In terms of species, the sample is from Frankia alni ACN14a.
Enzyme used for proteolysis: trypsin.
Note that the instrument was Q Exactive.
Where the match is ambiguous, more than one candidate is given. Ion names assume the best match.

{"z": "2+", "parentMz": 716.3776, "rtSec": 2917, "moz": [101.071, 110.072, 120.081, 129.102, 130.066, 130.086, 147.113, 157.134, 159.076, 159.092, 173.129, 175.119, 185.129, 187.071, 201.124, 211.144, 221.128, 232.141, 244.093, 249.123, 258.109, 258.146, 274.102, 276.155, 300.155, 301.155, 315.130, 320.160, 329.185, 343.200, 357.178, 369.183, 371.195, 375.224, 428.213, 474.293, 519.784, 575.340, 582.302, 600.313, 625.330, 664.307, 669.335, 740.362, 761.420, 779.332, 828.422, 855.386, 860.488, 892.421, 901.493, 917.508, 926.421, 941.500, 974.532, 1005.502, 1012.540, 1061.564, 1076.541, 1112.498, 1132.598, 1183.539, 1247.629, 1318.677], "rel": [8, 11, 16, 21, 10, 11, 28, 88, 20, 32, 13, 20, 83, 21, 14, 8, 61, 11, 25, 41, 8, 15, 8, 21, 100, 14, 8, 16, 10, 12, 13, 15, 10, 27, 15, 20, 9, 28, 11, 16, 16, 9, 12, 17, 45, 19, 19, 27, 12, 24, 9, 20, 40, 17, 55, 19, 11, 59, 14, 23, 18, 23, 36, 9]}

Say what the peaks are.
y1+ +K (147.11) | y2+ +E (276.16) | y3+ +V (375.22) | y4+ +V (474.29) | y5+ +T (575.34) | y6+ +W (761.42) | y7+ +V (860.49) | y8+ +G (917.51) | y9+ +G (974.53) | y10+ +S (1061.56) | y11+ +A (1132.60) | y12+ +D (1247.63) | b2+ +LA (185.13) | b3+ +D (300.16) | b4+ +A (371.20) | y1-H2O+ (129.10) | y1-NH3+ (130.09) | y2-H2O+ (258.15) | a2+ (157.13) | a4+ (343.20) | AS internal (159.08) | TV-CO internal (173.13) | AD internal (187.07) | TV internal (201.12) | ADA internal (258.11) | DAS internal (274.10) | W immonium (159.09)

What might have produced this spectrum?
LADASGGVWTVVEK
Reliability: almost certain, 99%
Likely also present: TFAWADDSTYVR, 2+, precursor 716.33. Ions: y1+ (175.12) | b2+ (249.12) | b3+ (320.16) | y5+ (625.33) | y6+ (740.36) | y7+ (855.39) | y8+ (926.42) | y9+ (1112.50) | y10+ (1183.54)